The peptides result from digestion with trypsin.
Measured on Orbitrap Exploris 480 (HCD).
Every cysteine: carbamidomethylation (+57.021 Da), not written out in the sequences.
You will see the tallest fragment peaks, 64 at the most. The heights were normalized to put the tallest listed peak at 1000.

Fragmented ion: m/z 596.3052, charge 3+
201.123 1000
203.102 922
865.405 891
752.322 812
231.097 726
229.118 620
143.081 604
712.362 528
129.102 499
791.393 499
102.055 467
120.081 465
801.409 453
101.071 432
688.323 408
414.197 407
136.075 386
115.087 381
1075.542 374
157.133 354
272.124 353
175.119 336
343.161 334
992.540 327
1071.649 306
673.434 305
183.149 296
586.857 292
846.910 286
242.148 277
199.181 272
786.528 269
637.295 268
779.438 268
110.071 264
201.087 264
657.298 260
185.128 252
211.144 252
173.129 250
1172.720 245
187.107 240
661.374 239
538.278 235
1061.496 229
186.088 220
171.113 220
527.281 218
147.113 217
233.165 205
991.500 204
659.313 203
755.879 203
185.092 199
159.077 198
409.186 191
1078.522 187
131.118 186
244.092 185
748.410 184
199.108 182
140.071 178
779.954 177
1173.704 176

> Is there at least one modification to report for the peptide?
Yes. Reportable: oxidation on M16.

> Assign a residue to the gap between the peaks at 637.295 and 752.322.
Measured gap 115.027 versus residue mass 115.027: a match to aspartate (D).

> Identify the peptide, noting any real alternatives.
AAEAAIANPLLDDISM[+15.9949]R
Estimated probability: 0.99

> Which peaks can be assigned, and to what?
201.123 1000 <none>
203.102 922 <none>
865.405 891 <y7>
752.322 812 <y6>
231.097 726 <none>
229.118 620 <none>
143.081 604 <b2>
712.362 528 <b8>
129.102 499 <none>
791.393 499 <none>
102.055 467 <Imm-E>
120.081 465 <none>
801.409 453 <y7-CH4SO>
101.071 432 <none>
688.323 408 <y6-CH4SO>
414.197 407 <b5>
136.075 386 <none>
115.087 381 <a2>
1075.542 374 <y9>
157.133 354 <none>
272.124 353 <b3>
175.119 336 <y1>
343.161 334 <b4>
992.540 327 <none>
1071.649 306 <none>
673.434 305 <none>
183.149 296 <none>
586.857 292 <none>
846.910 286 <none>
242.148 277 <none>
199.181 272 <none>
786.528 269 <none>
637.295 268 <y5>
779.438 268 <none>
110.071 264 <none>
201.087 264 <none>
657.298 260 <none>
185.128 252 <none>
211.144 252 <none>
173.129 250 <none>
1172.720 245 <none>
187.107 240 <none>
661.374 239 <none>
538.278 235 <y9²⁺>
1061.496 229 <none>
186.088 220 <none>
171.113 220 <none>
527.281 218 <b6>
147.113 217 <none>
233.165 205 <none>
991.500 204 <none>
659.313 203 <none>
755.879 203 <none>
185.092 199 <none>
159.077 198 <none>
409.186 191 <y3>
1078.522 187 <none>
131.118 186 <none>
244.092 185 <none>
748.410 184 <none>
199.108 182 <none>
140.071 178 <none>
779.954 177 <none>
1173.704 176 <none>